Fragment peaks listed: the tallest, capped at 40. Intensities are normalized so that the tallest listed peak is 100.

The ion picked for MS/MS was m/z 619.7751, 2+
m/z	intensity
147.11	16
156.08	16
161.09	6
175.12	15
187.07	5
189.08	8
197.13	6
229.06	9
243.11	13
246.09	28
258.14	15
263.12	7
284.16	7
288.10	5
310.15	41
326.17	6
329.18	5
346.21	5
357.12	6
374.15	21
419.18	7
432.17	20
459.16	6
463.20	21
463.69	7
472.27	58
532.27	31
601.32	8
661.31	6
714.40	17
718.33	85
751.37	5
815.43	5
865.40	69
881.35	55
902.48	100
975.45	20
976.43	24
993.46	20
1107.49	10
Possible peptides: {"MNQFGEGEQAK": "99%"}
Modifications: none
Chemical formula: C51H79N15O19S
Theoretical neutral mass: 1237.5397 Da
Precursor mass error: -3.3 ppm
Explained intensity: 46%
Bond coverage: 8 of 10
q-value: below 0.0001
Protein's organism: Homo sapiens
Measured neutral mass: 1237.536 Da
Termini: one end was not made by the enzyme
Stretches of unproven order: G7-E8, Q9-A10
Annotation: 147.11 y1, 187.07 internal GE, 229.06 b2-NH3, 243.11 internal NQ, 246.09 b2, 329.18 y3-NH3, 346.21 y3, 357.12 b3-NH3, 374.15 b3, 532.27 y5, 661.31 y6, 718.33 y7, 865.40 y8, 975.45 y9-H2O, 976.43 y9-NH3, 993.46 y9, 1107.49 y10

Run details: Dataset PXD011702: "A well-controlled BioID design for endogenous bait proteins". Sample from Homo sapiens. Recorded for this sample: strain: HCT116; material: cells; treatment: doxorubicin and biotin; dose: doxorubicin 1 µM; biotin 50 µM; time: 24 h; medium: McCoy's 5A with dialyzed FBS; extract: streptavidin enrichment of biotinylated proteins. The digesting enzyme was trypsin. Analysis was carried out on Q Exactive. Charge deconvolution was applied to those fragments whose charge was readable.